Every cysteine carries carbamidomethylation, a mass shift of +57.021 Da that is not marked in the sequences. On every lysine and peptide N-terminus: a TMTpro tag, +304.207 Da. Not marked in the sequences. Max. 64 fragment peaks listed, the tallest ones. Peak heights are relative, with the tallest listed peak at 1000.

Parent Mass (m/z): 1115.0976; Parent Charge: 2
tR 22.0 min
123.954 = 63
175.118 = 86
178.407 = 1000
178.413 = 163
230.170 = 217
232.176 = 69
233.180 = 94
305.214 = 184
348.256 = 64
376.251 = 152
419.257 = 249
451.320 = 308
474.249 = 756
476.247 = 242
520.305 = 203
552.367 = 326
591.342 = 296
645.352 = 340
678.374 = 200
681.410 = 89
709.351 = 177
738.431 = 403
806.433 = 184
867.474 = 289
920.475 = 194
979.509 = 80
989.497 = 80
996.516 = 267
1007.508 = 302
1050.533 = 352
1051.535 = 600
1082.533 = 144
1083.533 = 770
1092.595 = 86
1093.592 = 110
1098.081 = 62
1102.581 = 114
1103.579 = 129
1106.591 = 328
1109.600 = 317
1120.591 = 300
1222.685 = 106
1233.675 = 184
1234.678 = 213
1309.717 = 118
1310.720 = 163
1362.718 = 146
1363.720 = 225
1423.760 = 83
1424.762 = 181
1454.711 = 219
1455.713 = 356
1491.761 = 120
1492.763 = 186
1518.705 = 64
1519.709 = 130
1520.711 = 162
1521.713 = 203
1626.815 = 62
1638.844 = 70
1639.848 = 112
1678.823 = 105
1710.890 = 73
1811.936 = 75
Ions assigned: 451.320 y1+, 552.367 y2+, 681.410 y3+, 738.431 y4+, 867.474 y5+, 996.516 y6+, 1109.600 y7+, 1222.685 y8+, 1309.717 y9+, 1423.760 y10+, 1638.844 y12+, 419.257 b1+, 520.305 b2+, 591.342 b3+, 678.374 b4+, 806.433 b5+, 920.475 b6+, 1007.508 b7+, 1120.591 b8+, 1233.675 b9+, 1362.718 b10+, 1491.761 b11+, 989.497 b7-H2O+, 1102.581 b8-H2O+, 979.509 a7+, 1092.595 a8+, 1106.591 precursor-NH3++, 305.214 cleaved tag, 1093.592 a8+ 13C, 1103.579 b8-H2O+ 13C, 1234.678 b9+ 13C, 1310.720 y9+ 13C, 1363.720 b10+ 13C, 1492.763 b11+ 13C, 1639.848 y12+ 13C
Peptide call: NTASQNSILEEGETK
Confidence: 0.99
Formula: C81[13C]14H159N21[15N]4O35; Calculated monoisotopic mass: 2228.1782 Da; Mass error: +1.1 ppm; Intensity explained: 49%; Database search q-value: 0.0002; Source protein: Disks large-associated protein 5 (DLGAP5, Q15398); Taxon: Homo sapiens; Order not shown by the fragments: none

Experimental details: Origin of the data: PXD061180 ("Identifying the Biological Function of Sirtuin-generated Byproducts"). Sampled organism(s): Homo sapiens. Conditions of this sample: strain: HCT116; material: cell lysate; extract: soluble fraction after 48-58 °C heat gradient; multiplexed treatments: water control, O-acetyl-ADP-ribose, ADP-ribose, nicotinamide, NAD, AMP (1 mM each). Digest: trypsin. Instrument: Orbitrap Fusion Lumos, HCD.